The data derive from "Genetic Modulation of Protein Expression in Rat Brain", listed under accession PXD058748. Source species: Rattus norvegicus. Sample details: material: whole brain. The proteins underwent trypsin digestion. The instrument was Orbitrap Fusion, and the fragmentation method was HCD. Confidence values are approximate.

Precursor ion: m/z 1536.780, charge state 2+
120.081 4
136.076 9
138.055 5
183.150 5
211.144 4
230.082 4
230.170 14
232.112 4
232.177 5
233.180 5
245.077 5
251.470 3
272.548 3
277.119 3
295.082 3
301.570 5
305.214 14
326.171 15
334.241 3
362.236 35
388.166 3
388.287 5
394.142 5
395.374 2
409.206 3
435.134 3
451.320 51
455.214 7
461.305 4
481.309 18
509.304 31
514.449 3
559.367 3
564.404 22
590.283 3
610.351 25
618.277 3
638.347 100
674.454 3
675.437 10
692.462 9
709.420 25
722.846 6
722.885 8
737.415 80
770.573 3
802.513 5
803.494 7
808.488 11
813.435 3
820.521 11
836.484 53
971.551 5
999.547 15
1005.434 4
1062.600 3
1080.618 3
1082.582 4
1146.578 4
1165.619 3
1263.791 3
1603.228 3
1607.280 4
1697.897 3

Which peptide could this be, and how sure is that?
- (tmtpro)-GFEVVYM(ox)TEPIDEYC(cam)VQQLK(tmtpro), 99%

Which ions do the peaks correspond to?
120.081 Imm-F
136.076 Imm-Y
183.150 int(PI-28)
211.144 int(PI)
245.077 int(DE)
277.119 int(FE)
305.214 tag ion
326.171 int(PID)
334.241 a(1)
362.236 b(1)
388.166 int(C(cam)VQ)
451.320 y(1)
455.214 int(EPID)
481.309 a(2)
509.304 b(2)
564.404 y(2)
610.351 a(3)
618.277 int(PIDEY)
638.347 b(3)
674.454 y(3)-18
675.437 y(3)-17
692.462 y(3)
709.420 a(4)
737.415 b(4)
802.513 y(4)-18
803.494 y(4)-17
808.488 a(5)
820.521 y(4)
836.484 b(5)
971.551 a(6)
999.547 b(6)
1062.600 y(6)-17
1082.582 b(7)-64
1146.578 b(7)

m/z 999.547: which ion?
m/z 999.547 is b(6): the first 6 residues (GFEVVY), charge 1+.

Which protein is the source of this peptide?
Heat shock protein HSP 90-beta (Hsp90ab1, P34058), residues 507 to 526; it is shared, with other genes numbering 1.

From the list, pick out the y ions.
y1, y2, y3 and y4.

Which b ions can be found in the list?
b1, b2, b3, b4, b5, b6 and b7.